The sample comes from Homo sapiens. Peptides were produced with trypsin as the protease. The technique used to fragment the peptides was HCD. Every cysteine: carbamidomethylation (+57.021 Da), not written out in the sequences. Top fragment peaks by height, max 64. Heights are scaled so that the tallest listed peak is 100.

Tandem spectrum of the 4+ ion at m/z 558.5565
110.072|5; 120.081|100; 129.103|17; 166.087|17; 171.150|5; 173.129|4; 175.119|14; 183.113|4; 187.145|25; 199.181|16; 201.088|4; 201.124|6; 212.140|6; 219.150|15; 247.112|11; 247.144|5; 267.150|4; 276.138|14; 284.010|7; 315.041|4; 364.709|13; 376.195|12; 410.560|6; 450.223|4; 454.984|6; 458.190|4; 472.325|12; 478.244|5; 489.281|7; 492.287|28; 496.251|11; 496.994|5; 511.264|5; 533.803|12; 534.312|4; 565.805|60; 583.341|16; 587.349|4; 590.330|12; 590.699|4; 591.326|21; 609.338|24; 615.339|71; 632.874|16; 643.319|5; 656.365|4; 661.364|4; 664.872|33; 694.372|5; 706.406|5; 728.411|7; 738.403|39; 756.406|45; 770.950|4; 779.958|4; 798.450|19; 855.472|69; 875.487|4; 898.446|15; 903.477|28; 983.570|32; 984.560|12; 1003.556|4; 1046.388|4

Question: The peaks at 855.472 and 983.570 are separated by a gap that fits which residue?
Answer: Spacing 128.098 -> lysine (K), residue mass 128.095.

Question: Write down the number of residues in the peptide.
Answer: 20 residues.

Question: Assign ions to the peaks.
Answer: 175.12 is y1 +R; 472.33 is y4 +ALL; 587.35 is y5 +D; 798.45 is y7 +PN; 855.47 is y8 +G; 983.57 is y9 +K; 492.29 is y9(2+); 565.81 is y10(2+) +M(+15.99); 615.34 is y11(2+) +V; 410.56 is y11(3+); 664.87 is y12(2+) +V; 738.40 is y13(2+) +F; 496.25 is b5; 609.34 is b6 +L; 756.41 is b7 +F; 903.48 is b8 +F; 533.80 is y10-CH4SO(2+); 583.34 is y11-CH4SO(2+); 632.87 is y12-CH4SO(2+); 656.37 is y12-NH3(2+); 706.41 is y13-CH4SO(2+); 478.24 is b5-H2O; 591.33 is b6-H2O; 728.41 is a7; 173.13 is internal-LS-CO; 183.11 is internal-LS-H2O; 201.12 is internal-LS; 219.15 is internal-FV-CO; 247.11 is internal-VM(+15.99); 247.14 is internal-FV; 276.14 is internal-M(+15.99)K; 110.07 is imm. H; 120.08 is imm. F

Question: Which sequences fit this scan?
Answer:
1. GTHLSLFFVVM(+15.99)KGPNDALLR	very high, 99%

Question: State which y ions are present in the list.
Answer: y1, y4, y5, y7, y8, y9, y10, y11, y12 and y13.

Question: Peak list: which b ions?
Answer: b5, b6, b7 and b8.